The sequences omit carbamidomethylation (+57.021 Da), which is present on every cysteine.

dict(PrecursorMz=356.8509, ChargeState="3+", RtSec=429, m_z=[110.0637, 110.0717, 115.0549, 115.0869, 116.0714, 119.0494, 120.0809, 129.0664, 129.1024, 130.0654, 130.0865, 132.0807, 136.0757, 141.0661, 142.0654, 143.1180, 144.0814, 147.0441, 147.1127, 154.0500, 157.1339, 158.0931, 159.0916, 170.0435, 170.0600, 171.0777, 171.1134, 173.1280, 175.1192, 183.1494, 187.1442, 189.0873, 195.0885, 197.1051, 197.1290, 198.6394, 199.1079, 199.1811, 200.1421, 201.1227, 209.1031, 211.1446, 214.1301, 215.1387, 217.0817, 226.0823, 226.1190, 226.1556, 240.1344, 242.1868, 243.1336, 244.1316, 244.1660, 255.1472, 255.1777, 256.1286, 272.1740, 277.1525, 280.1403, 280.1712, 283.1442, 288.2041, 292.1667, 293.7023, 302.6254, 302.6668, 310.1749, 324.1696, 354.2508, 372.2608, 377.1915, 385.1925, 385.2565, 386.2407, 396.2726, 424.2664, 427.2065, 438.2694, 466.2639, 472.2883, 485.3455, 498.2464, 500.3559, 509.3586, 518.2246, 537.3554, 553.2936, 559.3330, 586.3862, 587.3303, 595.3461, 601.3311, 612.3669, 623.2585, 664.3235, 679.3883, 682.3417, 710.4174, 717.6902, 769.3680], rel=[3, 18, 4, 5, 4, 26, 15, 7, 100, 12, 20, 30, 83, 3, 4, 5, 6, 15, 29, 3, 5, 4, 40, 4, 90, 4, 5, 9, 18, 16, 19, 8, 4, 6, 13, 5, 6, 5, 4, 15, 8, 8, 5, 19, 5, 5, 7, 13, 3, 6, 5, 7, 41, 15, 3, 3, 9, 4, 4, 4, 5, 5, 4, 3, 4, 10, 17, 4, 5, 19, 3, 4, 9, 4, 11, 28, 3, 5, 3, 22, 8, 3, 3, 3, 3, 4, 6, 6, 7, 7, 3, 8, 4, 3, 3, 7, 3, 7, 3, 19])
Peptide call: WLSEDKYK
Confidence: high, 99%
Mods: none
Organism: Brachypodium distachyon
Explained peaks: 147.1127 = y1 +K | 310.1749 = y2 +Y | 438.2694 = y3 +K | 553.2936 = y4 +D | 277.1525 = y4²⁺ | 682.3417 = y5 +E | 769.3680 = y6 +S | 385.1925 = y6²⁺ | 129.1024 = y1-H2O | 130.0865 = y1-NH3 | 292.1667 = y2-H2O | 664.3235 = y5-H2O | 272.1740 = a2 | 136.0757 = immonium Y | 159.0916 = immonium W

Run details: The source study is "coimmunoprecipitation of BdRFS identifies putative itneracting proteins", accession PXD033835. The specimen is from Brachypodium distachyon. Sample conditions: material: leaf; health: healthy; extract: co-immunoprecipitation eluate, in-gel trypsin digest. The proteins underwent trypsin digestion. The mass spectrometer used was Q Exactive HF, with HCD as the fragmentation method.